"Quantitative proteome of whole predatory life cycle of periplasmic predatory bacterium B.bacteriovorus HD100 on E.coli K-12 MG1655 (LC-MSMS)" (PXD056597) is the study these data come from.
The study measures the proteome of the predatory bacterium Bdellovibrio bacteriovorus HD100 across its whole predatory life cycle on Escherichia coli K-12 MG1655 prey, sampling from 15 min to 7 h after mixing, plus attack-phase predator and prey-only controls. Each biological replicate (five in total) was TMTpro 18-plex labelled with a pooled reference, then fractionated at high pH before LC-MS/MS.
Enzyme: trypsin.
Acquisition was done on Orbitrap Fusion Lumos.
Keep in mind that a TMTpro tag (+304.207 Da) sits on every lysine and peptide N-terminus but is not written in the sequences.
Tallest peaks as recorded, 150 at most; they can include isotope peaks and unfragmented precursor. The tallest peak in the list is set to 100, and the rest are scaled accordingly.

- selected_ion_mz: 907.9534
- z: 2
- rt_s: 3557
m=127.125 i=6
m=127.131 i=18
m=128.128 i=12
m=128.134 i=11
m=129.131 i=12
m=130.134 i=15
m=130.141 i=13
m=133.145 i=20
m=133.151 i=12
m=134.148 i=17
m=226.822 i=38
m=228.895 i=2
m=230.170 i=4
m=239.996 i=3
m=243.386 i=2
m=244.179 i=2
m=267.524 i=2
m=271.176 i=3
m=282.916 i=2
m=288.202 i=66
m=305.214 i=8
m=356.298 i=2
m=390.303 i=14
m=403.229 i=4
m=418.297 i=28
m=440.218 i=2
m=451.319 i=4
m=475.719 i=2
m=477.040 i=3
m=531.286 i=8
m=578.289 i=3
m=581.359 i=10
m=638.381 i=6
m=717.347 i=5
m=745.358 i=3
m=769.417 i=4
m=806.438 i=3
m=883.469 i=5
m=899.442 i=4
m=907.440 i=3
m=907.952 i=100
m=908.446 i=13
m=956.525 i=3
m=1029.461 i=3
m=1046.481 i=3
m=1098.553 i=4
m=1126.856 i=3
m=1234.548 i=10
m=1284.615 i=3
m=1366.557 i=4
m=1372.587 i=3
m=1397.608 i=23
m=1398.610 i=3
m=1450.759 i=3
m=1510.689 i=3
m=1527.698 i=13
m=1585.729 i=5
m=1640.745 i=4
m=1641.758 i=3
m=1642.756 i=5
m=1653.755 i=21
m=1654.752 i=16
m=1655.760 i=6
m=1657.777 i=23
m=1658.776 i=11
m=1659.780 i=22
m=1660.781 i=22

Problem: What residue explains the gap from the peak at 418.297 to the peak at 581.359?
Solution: The observed gap, 163.062, agrees with the residue mass of tyrosine (Y), 163.063.

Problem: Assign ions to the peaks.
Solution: y2 288.20; y3 403.23; y5 531.29; y7 717.35; y10 1046.48; y12 1234.55; y13 1397.61; b1 418.30; b2 581.36; b3 638.38; b4 769.42; b5 883.47; b7 1098.55; b9 1284.62; b12 1527.70; y2-NH3 271.18; y10-NH3 1029.46; b12-NH3 1510.69; a1 390.30; prec-NH3^2+ 899.44; prec^2+ 907.95; tag ion 305.21; tag reporter 127.13; tag reporter 127.13; tag reporter 128.13; tag reporter 128.13; tag reporter 129.13; tag reporter 130.13; tag reporter 130.14; tag reporter 133.15; tag reporter 133.15; tag reporter 134.15; prec^2+ M+1 908.45; y13 M+1 1398.61

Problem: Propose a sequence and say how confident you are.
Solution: IYGMNTNGEGADLR (prob. 0.99)

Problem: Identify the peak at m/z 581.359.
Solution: The peak at m/z 581.359 is assigned to b2, which represents the first 2 residues (IY), charge 1+.

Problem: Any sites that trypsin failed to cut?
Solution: Missed cleavages: none.